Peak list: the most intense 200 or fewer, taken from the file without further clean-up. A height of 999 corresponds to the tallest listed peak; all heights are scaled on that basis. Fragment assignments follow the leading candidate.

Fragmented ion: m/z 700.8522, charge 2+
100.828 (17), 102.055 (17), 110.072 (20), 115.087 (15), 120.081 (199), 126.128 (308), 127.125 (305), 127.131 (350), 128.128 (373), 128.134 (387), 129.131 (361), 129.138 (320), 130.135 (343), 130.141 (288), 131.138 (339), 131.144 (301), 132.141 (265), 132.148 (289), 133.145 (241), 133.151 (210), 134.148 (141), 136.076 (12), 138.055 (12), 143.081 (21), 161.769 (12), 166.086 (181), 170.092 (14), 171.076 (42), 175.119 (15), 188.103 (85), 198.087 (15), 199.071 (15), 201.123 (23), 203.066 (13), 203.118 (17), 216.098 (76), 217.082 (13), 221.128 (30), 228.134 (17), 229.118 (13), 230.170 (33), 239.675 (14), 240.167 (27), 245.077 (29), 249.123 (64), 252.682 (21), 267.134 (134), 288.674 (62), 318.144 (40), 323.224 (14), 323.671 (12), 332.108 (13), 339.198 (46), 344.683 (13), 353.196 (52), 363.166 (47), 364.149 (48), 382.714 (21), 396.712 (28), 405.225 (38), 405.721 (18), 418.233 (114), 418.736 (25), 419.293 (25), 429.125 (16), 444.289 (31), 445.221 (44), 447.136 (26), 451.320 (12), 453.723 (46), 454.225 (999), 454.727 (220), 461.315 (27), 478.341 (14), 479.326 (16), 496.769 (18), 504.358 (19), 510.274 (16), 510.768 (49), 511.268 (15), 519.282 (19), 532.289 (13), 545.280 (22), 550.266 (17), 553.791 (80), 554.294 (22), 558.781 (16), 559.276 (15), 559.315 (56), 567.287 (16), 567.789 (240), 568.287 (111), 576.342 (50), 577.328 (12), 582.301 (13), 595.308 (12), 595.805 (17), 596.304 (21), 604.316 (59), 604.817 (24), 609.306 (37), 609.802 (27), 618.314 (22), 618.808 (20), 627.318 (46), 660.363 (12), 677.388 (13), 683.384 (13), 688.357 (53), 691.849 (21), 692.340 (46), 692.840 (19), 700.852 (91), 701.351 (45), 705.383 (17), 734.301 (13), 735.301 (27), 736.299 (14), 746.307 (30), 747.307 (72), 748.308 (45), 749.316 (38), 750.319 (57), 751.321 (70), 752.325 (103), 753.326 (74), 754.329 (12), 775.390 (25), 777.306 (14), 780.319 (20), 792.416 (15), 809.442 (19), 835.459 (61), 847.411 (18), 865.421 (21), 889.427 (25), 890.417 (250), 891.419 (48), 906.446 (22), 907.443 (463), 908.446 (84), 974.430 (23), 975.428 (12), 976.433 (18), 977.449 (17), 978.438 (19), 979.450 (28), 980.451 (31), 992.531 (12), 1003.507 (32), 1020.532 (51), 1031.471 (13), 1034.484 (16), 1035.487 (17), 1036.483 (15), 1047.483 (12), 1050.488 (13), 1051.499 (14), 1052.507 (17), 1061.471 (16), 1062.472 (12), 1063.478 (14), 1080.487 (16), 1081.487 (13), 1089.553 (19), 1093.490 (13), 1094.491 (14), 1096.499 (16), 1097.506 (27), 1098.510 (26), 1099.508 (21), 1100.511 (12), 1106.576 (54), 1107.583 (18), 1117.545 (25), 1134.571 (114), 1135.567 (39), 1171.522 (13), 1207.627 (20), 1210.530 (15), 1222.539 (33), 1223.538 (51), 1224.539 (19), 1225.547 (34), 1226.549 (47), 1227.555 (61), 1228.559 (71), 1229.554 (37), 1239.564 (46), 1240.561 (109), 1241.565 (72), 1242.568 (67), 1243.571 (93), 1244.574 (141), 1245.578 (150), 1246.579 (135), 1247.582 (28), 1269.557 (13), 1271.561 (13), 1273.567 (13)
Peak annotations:
ion	m/z
y1 +F	166.09
y2 +T	267.13
b1 +[+304.2071]-R	461.32
b2 +D	576.34
b3 +E	705.38
b4 +S	792.42
b4^2+	396.71
b5 +D	907.44
b5^2+	454.23
b6 +I	1020.53
b6^2+	510.77
b7 +N	1134.57
b7^2+	567.79
b8^2+ +T	618.31
y2-18	249.12
y3-18	363.17
y3-17	364.15
b2-17	559.32
b3-17	688.36
b4-17	775.39
b5-18	889.43
b5-17	890.42
b5-18^2+	445.22
b6-17	1003.51
b7-17	1117.55
b7-18^2+	558.78
b8-18^2+	609.31
a3	677.39
a6	992.53
a7	1106.58
parent-18^2+	691.85
parent-17^2+	692.34
parent^2+	700.85
internal-NT-28	188.10
internal-NT-18	198.09
internal-ES-18	199.07
internal-DI-28	201.12
internal-SD	203.07
internal-NT	216.10
internal-ES	217.08
internal-IN	228.13
internal-DI	229.12
internal-DE	245.08
internal-DES	332.11
internal-DESD	447.14
imm. E	102.06
imm. F	120.08
reporter ion	126.13
reporter ion	127.13
reporter ion	127.13
reporter ion	128.13
reporter ion	128.13
reporter ion	129.13
reporter ion	129.14
reporter ion	130.14
reporter ion	130.14
reporter ion	131.14
reporter ion	131.14
reporter ion	132.14
reporter ion	132.15
reporter ion	133.15
reporter ion	133.15
reporter ion	134.15
b5^2+ isotope	454.73
b6^2+ isotope	511.27
b7^2+ isotope	568.29
b8-18^2+ isotope	609.80
parent-17^2+ isotope	692.84
parent^2+ isotope	701.35
b5-17 isotope	891.42
b5 isotope	908.45
a7 isotope	1107.58
b7 isotope	1135.57
Call: [+304.2071]-RDESDINTF (prob. 99%)
Mods: a TMTpro tag on the N-terminus
Precursor mass error: -0.4 ppm
Share of listed intensity explained: 70%
Cleavages seen: 8 of 8
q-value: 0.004
Termini: one end was not made by the enzyme
Stretches of unproven order: none

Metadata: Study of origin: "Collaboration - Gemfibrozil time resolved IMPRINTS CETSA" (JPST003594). The sample analysed here came from Homo sapiens. Sample conditions: strain: PC3; fraction: 18. Proteolysis was carried out with trypsin. Fragmentation: HCD; instrument: Q Exactive.